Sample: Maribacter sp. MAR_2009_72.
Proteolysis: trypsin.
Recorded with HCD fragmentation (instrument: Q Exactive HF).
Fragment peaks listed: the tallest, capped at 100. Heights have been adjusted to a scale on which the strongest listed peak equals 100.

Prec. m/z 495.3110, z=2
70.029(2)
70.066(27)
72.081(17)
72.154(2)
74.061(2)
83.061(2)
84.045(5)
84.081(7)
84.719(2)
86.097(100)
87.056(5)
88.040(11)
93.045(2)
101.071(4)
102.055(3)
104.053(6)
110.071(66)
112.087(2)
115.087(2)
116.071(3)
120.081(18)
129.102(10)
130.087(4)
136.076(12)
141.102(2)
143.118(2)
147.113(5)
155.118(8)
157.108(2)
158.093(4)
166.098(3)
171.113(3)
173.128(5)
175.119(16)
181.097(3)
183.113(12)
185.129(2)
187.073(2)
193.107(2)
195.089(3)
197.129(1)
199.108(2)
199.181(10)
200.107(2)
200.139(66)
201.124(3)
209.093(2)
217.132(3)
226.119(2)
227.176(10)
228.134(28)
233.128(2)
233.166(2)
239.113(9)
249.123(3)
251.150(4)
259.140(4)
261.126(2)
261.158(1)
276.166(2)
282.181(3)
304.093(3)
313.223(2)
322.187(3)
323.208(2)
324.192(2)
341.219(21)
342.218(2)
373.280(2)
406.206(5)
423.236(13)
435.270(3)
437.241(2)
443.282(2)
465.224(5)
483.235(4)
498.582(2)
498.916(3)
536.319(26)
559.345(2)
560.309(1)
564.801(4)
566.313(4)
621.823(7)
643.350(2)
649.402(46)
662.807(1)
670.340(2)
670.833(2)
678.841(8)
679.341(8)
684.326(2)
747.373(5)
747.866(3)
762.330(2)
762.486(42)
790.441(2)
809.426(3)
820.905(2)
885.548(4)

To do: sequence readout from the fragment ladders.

The precursor ion at m/z 495.3110 carries charge 2+, so its neutral mass is 988.607 Da.

Start at 19.018 (water plus a proton) and follow the y series from the C-terminus:
y1 175.119: +156.101 = R
y2 276.166: +101.047 = T
y3 423.236: +147.070 = F
y4 536.319: +113.083 = L/I
y5 649.402: +113.083 = L/I
y6 762.486: +113.084 = L/I
Going from the last y ion to the whole peptide (MH+): 227.13 = maybe A + R, or L/I + N, or Q + V; order not shown

b series, read from the N-terminus, starting from a proton (1.007):
b2 228.134: +227.127 = maybe A + R, or L/I + N, or Q + V; order not shown
b3 341.219: +113.085 = L/I

Together the steps give <227.127>LLLFTR, with each open stretch written as its mass. I and L are not distinguished.

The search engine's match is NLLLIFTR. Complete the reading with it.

NL accounts for the 227.127 gap (calc. 227.127).
Total: 988.607 Da calculated, 988.607 Da from the precursor.

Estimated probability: 99%
Fragment assignments: 74.061 (immonium T); 86.097 (immonium L/I); 87.056 (a1); 112.087 (immonium R-NH3); 120.081 (immonium F); 157.108 (y1-H2O); 158.093 (y1-NH3); 175.119 (y1); 199.181 (int(LL-CO)); 200.139 (a2); 227.176 (int(LL)); 228.134 (b2); 233.166 (int(IF-CO)); 249.123 (int(FT)); 259.140 (y2-NH3); 261.158 (int(IF)); 276.166 (y2); 313.223 (a3); 323.208 (b3-H2O); 324.192 (b3-NH3); 341.219 (b3); 406.206 (y3-NH3); 423.236 (y3); 536.319 (y4); 649.402 (y5); 762.486 (y6)